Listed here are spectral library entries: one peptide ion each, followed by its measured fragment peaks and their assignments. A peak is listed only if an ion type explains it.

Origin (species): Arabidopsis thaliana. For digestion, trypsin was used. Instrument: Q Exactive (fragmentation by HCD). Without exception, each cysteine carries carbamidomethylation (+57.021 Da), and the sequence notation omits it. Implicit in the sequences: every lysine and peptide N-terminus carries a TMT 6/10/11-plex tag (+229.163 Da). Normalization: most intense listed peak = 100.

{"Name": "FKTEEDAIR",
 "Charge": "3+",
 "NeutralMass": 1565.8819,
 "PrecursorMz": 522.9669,
 "mz": [158.092, 175.119, 230.170, 271.176, 288.202, 349.243, 359.240, 367.751, 377.237, 418.275, 474.267, 482.797, 516.965, 547.317, 595.832, 603.311, 604.832, 640.351, 696.884, 732.347, 833.402, 1208.663, 1279.685],
 "intensity": [6, 37, 18, 3, 2, 2, 39, 4, 3, 2, 6, 9, 5, 9, 9, 6, 100, 43, 17, 3, 7, 2, 2],
 "label": ["y1-NH3", "y1", "whole tag", "y2-NH3", "y2", "a1", "y3", "b2 2+", "b1", "b3 2+", "y4", "b4 2+", "prec-H2O 3+", "b5 2+", "y8 2+", "y5", "b6 2+", "b7 2+", "b8 2+", "y6", "y7", "b6", "b7"]}
Match probability: 99%

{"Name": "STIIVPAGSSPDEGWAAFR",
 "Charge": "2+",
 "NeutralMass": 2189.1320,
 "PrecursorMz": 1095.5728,
 "mz": [159.091, 175.119, 230.170, 289.207, 305.159, 317.202, 322.186, 390.254, 393.225, 400.240, 418.250, 464.260, 503.339, 513.325, 531.333, 616.422, 626.409, 644.418, 707.362, 715.494, 724.331, 743.486, 818.396, 836.404, 911.578, 1048.488, 1086.575, 1135.512, 1142.665, 1222.541, 1279.567, 1350.612, 1354.742, 1429.646, 1430.651, 1447.658, 1546.728, 1659.803, 1660.818],
 "intensity": [2, 8, 13, 3, 2, 12, 2, 6, 2, 3, 33, 3, 20, 5, 66, 11, 2, 100, 16, 8, 2, 70, 2, 34, 3, 7, 4, 3, 2, 3, 6, 4, 2, 3, 6, 72, 13, 5, 6],
 "label": ["imm. W", "y1", "whole tag", "a1", "y2-NH3", "b1", "y2", "a2", "y3", "b2-H2O", "b2", "y4", "a3", "b3-H2O", "b3", "a4", "b4-H2O", "b4", "y6", "a5", "y14 2+", "b5", "y7-H2O", "y7", "b7", "y9", "prec-H2O 2+", "y10", "b10", "y11", "y12", "y13", "b12", "y14-H2O", "y14-H2O 13C", "y14", "y15", "y16", "y16 13C"]}
Match probability: 99%

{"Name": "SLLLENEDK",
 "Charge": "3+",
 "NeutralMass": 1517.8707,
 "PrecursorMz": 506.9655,
 "mz": [230.170, 317.202, 376.275, 402.293, 430.286, 491.302, 515.375, 543.370, 602.334, 620.346, 628.460, 656.455, 717.358, 734.388, 785.497, 846.402],
 "intensity": [39, 11, 84, 8, 46, 37, 10, 100, 6, 14, 4, 40, 8, 16, 21, 11],
 "label": ["whole tag", "b1", "y1", "a2", "b2", "y2", "a3", "b3", "y3-H2O", "y3", "a4", "b4", "y4-NH3", "y4", "b5", "y5-NH3"]}
Match probability: 99%

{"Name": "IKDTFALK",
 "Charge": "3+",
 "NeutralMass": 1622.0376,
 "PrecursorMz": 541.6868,
 "mz": [230.170, 315.258, 343.253, 350.760, 376.275, 408.273, 458.798, 489.360, 532.330, 535.687, 536.011, 559.329, 560.399, 567.849, 624.395, 640.902, 707.467, 808.515, 815.547, 923.539, 1063.656, 1134.689, 1247.772],
 "intensity": [68, 9, 13, 7, 48, 100, 21, 26, 21, 8, 10, 6, 25, 32, 14, 24, 15, 45, 9, 9, 6, 10, 5],
 "label": ["whole tag", "a1", "b1", "b2 2+", "y1", "b3 2+", "b4 2+", "y2", "b5 2+", "prec-H2O 3+", "prec-NH3 3+", "b6-NH3 2+", "y3", "b6 2+", "b7 2+", "y7 2+", "y4", "y5", "b3", "y6", "b5", "b6", "b7"]}
Match probability: 99%